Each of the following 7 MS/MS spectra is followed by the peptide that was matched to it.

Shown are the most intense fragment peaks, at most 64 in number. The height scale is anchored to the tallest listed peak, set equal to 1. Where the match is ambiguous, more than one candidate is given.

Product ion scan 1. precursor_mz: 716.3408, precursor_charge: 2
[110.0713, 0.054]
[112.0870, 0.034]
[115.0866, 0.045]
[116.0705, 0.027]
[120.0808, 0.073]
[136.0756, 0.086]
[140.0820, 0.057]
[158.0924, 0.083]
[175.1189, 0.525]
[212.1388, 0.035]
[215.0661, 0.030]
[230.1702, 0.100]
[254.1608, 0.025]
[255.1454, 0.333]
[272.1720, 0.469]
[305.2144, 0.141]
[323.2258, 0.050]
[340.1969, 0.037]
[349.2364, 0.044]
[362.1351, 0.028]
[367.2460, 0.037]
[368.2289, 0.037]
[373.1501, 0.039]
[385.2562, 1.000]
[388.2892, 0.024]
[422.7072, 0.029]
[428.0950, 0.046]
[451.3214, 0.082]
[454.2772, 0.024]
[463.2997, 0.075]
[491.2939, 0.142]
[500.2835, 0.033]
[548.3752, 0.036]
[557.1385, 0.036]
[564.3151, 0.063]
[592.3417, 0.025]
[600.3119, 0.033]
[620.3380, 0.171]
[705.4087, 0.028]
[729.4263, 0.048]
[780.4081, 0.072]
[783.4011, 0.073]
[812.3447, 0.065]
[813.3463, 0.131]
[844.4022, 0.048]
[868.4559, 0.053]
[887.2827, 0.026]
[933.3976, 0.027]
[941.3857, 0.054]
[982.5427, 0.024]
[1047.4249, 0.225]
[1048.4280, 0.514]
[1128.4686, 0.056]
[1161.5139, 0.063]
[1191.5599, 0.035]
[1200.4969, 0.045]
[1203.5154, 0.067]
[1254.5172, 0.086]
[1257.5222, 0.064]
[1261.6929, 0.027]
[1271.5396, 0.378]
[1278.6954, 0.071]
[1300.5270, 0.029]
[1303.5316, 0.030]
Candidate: [+304.2071]-WEYC[+45.9877]DIPR
How sure: 90%
What each peak is: y1+ (175.12) | y2+ (272.17) | y3+ (385.26) | y4+ (500.28) | y6+ (812.34) | y7+ (941.39) | b1+ (491.29) | b2+ (620.34) | b3+ (783.40) | b5+ (1047.42) | y1-NH3+ (158.09) | y2-H2O+ (254.16) | y2-NH3+ (255.15) | y3-H2O+ (367.25) | y3-NH3+ (368.23) | a1+ (463.30) | a2+ (592.34) | int YC[+45.9877]D (428.10) | int EYC[+45.9877]D (557.14) | imm R-NH3 (112.09) | imm Y (136.08) | cleaved tag (305.21)

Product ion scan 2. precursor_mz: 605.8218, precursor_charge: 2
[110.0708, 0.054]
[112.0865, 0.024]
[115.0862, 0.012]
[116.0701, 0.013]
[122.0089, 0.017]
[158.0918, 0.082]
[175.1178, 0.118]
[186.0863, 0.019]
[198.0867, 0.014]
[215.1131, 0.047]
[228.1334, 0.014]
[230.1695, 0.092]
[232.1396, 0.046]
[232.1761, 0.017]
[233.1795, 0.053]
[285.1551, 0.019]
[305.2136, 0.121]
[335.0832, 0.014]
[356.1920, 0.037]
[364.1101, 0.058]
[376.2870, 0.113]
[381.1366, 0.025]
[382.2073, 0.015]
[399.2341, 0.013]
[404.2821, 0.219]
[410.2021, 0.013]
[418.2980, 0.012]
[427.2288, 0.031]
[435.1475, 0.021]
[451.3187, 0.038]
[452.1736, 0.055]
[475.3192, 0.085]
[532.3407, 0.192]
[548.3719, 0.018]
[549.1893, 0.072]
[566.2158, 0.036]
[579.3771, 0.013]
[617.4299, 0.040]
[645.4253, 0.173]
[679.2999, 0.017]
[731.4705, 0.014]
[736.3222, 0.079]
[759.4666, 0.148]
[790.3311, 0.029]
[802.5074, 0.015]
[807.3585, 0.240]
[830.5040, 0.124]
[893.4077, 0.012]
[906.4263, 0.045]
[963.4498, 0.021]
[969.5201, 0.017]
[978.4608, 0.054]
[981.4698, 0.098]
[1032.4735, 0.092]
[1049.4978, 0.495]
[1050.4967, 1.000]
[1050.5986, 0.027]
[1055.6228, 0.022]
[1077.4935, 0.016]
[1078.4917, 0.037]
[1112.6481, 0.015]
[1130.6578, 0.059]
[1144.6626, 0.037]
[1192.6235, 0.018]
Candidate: [+304.2071]-VAGINAC[+45.9877]GR
How sure: 90%
What each peak is: y1+ (175.12) | y2+ (232.14) | y3+ (381.14) | y4+ (452.17) | y5+ (566.22) | y6+ (679.30) | y7+ (736.32) | y8+ (807.36) | b1+ (404.28) | b2+ (475.32) | b3+ (532.34) | b4+ (645.43) | b5+ (759.47) | b6+ (830.50) | y1-NH3+ (158.09) | y2-NH3+ (215.11) | y3-NH3+ (364.11) | y4-NH3+ (435.15) | y5-NH3+ (549.19) | y8-NH3+ (790.33) | a1+ (376.29) | a4+ (617.43) | a5+ (731.47) | a6+ (802.51) | int NA (186.09) | int IN (228.13) | int GIN (285.16) | int NAC[+45.9877] (335.08) | int AGIN (356.19) | imm R-NH3 (112.09) | cleaved tag (305.21)

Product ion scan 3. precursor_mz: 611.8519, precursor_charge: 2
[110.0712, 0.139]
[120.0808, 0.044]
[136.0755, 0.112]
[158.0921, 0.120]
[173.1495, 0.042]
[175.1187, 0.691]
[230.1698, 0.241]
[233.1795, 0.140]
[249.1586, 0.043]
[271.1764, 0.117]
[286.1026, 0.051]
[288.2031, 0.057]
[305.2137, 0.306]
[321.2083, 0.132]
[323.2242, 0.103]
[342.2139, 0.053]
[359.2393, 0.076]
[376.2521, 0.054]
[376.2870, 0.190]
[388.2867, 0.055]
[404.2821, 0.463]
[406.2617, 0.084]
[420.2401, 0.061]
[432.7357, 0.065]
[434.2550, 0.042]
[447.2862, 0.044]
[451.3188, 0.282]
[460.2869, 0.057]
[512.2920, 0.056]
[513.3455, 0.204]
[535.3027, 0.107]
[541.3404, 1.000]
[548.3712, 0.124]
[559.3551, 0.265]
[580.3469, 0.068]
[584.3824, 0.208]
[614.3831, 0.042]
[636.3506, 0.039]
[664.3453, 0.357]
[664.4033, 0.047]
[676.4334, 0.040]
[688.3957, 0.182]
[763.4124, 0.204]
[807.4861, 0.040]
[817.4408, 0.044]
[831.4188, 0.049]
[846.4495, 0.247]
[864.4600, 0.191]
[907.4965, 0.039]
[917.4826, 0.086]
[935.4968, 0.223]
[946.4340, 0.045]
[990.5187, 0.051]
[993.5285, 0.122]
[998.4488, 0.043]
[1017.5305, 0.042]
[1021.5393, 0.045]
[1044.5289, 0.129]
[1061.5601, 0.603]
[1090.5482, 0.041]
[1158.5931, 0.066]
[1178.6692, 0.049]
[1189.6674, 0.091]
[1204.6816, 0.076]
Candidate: [TMTpro]-TEEVTALR
How sure: 99%
What each peak is: y1+ (175.12) | y2+ (288.20) | y3+ (359.24) | y4+ (460.29) | y5+ (559.36) | y6+ (688.40) | y7+ (817.44) | b1+ (406.26) | b2+ (535.30) | b3+ (664.35) | b4+ (763.41) | b5+ (864.46) | b6+ (935.50) | y1-NH3+ (158.09) | y2-NH3+ (271.18) | y3-NH3+ (342.21) | y5-H2O+ (541.34) | b5-H2O+ (846.45) | b6-H2O+ (917.48) | a3+ (636.35) | cleaved tag (305.21)

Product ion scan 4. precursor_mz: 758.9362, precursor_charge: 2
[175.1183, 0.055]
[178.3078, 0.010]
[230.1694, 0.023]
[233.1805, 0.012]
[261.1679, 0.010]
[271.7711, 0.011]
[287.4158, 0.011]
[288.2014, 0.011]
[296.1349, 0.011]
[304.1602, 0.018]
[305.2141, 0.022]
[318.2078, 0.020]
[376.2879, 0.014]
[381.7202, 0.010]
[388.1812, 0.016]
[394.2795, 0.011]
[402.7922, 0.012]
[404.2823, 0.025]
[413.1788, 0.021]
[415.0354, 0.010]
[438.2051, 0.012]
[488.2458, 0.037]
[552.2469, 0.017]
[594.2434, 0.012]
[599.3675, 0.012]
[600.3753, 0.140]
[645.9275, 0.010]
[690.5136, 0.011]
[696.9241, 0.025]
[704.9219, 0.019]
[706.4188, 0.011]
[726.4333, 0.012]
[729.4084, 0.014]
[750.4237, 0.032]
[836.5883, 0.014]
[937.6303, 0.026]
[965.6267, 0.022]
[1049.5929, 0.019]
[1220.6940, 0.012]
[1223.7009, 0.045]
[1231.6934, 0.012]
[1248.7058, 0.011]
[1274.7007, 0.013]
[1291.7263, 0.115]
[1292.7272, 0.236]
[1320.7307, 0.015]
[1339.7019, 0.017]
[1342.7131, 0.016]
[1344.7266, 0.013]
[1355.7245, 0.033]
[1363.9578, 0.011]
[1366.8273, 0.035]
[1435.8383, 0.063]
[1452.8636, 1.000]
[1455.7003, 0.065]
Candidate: [TMTpro]-VK[TMTpro]EM[Oxidation]TER
How sure: 90%
What each peak is: y1+ (175.12) | y2+ (304.16) | y4+ (552.25) | b1+ (404.28) | b2+ (836.59) | b3+ (965.63) | y3-NH3+ (388.18) | y4-CH4SO+ (488.25) | y6-CH4SO+ (1049.59) | a1+ (376.29) | a3+ (937.63) | parent-NH3++ (750.42) | cleaved tag (305.21)

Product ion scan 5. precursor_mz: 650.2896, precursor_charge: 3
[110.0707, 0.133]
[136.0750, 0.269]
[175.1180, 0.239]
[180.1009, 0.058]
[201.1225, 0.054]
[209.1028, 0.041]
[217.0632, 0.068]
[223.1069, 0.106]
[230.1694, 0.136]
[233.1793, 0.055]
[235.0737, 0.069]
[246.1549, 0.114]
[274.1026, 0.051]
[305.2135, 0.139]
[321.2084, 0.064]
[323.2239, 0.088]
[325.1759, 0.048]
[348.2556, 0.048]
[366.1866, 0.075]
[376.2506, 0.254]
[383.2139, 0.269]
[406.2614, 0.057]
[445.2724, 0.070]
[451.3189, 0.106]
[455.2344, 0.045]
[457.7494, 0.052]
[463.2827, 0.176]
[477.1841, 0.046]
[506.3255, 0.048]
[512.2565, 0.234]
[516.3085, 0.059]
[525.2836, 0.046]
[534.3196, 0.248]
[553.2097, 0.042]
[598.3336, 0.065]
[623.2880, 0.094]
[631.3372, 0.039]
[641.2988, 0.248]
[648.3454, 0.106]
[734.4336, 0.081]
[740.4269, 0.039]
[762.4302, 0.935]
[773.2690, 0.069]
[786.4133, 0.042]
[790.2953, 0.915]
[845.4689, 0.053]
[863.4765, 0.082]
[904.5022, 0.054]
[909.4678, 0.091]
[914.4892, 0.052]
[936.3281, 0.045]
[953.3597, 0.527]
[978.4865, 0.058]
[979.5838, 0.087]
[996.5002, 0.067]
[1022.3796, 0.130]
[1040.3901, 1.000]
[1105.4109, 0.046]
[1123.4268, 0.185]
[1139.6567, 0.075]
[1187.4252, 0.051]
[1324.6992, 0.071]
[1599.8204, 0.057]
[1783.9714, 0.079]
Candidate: [+304.2071]-ASADLM[+15.9949]SYC[+45.9877]EEHAR
How sure: 90%
What each peak is: y1+ (175.12) | y2+ (246.15) | y3+ (383.21) | y4+ (512.26) | y5+ (641.30) | y6+ (790.30) | y7+ (953.36) | y7++ (477.18) | y8+ (1040.39) | y9+ (1187.43) | b1+ (376.25) | b2+ (463.28) | b3+ (534.32) | b5+ (762.43) | b6+ (909.47) | b7+ (996.50) | y3-NH3+ (366.19) | y5-H2O+ (623.29) | y6-NH3+ (773.27) | y7-NH3+ (936.33) | y8-H2O+ (1022.38) | y9-CH4SO+ (1123.43) | b2-H2O+ (445.27) | b3-H2O+ (516.31) | b4-H2O+ (631.34) | b6-CH4SO+ (845.47) | b7-H2O+ (978.49) | a1+ (348.26) | a3+ (506.33) | a5+ (734.43) | int HA (209.10) | int M[+15.9949]S-H2O (217.06) | int M[+15.9949]S (235.07) | int SAD (274.10) | imm H (110.07) | imm Y (136.08) | cleaved tag (305.21)

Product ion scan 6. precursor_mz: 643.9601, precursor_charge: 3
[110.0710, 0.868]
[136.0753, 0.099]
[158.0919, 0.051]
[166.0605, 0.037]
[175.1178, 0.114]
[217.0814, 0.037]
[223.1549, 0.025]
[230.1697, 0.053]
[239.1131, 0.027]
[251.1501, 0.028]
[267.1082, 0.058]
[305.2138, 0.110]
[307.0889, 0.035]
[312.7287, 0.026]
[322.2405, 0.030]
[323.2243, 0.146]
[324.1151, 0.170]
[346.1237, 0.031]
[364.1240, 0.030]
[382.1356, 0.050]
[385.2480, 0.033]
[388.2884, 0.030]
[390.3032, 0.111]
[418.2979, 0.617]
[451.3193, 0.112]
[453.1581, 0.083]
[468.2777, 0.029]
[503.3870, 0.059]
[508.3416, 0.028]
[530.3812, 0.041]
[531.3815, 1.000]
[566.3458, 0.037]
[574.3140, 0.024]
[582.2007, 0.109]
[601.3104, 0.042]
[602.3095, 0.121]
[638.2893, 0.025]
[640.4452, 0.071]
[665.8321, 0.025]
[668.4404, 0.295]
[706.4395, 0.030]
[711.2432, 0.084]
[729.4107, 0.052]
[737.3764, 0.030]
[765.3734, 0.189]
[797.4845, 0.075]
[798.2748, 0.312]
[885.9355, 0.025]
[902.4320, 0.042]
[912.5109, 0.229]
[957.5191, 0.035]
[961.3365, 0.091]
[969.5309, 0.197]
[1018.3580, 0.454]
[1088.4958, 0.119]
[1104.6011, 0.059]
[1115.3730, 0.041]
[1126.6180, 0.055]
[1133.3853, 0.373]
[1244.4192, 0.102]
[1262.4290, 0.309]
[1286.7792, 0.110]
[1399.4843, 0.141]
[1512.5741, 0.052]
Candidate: [+304.2071]-IIHEDGYSEEEC[+45.9877]R
How sure: 90%
What each peak is: y1+ (175.12) | y2+ (324.12) | y3+ (453.16) | y4+ (582.20) | y5+ (711.24) | y6+ (798.27) | y7+ (961.34) | y8+ (1018.36) | y9+ (1133.39) | y10+ (1262.43) | y11+ (1399.48) | y12+ (1512.57) | b1+ (418.30) | b2+ (531.38) | b3+ (668.44) | b4+ (797.48) | b5+ (912.51) | b6+ (969.53) | y1-NH3+ (158.09) | y2-NH3+ (307.09) | y9-H2O+ (1115.37) | y10-H2O+ (1244.42) | b8-H2O++ (601.31) | b9-H2O++ (665.83) | a1+ (390.30) | a2+ (503.39) | a3+ (640.45) | parent-NH3+++ (638.29) | int SE (217.08) | int IH-CO (223.15) | int HE-CO (239.11) | int IH (251.15) | int HE (267.11) | int SEE (346.12) | int HED-H2O (364.12) | int HED (382.14) | imm H (110.07) | imm Y (136.08) | cleaved tag (305.21)

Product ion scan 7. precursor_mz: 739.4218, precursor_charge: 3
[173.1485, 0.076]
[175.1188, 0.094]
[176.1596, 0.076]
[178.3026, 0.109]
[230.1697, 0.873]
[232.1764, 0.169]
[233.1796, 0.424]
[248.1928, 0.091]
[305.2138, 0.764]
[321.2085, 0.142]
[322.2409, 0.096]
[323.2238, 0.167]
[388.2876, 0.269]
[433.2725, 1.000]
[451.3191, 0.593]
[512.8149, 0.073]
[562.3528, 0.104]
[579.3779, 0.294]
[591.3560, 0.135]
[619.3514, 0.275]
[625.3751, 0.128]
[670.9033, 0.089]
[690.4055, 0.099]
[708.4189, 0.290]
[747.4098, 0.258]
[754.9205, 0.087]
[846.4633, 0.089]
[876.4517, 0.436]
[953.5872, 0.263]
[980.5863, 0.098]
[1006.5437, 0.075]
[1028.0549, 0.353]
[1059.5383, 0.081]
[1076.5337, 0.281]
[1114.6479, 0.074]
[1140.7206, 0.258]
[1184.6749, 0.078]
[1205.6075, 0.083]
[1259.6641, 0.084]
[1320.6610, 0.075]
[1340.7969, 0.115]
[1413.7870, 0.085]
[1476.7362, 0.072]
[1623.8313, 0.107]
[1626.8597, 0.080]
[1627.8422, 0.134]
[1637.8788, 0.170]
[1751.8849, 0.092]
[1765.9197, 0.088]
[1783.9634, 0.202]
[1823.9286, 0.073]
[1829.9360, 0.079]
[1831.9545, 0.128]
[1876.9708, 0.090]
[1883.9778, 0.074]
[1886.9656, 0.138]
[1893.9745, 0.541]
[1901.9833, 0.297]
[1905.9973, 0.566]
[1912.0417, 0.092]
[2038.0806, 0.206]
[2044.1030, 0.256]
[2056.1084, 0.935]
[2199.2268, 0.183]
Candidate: [TMTpro]-QWQEAEK[TMTpro]EQK[TMTpro]
How sure: 99%
What each peak is: y1+ (451.32) | y2+ (579.38) | y3+ (708.42) | y4+ (1140.72) | y6+ (1340.80) | y6++ (670.90) | b1+ (433.27) | b2+ (619.35) | b3+ (747.41) | b4+ (876.45) | b6+ (1076.53) | b7++ (754.92) | b8+ (1637.88) | b9+ (1765.92) | y2-NH3+ (562.35) | y3-H2O+ (690.41) | a2+ (591.36) | cleaved tag (305.21)

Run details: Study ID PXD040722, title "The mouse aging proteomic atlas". Sample: Mus musculus. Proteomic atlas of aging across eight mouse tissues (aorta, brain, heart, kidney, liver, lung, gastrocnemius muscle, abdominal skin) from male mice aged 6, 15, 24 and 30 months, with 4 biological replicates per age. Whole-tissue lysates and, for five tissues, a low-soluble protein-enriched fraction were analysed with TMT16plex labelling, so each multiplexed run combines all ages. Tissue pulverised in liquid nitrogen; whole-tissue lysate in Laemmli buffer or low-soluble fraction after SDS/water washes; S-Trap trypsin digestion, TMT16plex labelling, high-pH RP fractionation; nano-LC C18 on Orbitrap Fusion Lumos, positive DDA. Proteins were proteolysed with trypsin. The mass spectrometer was Orbitrap Fusion Lumos.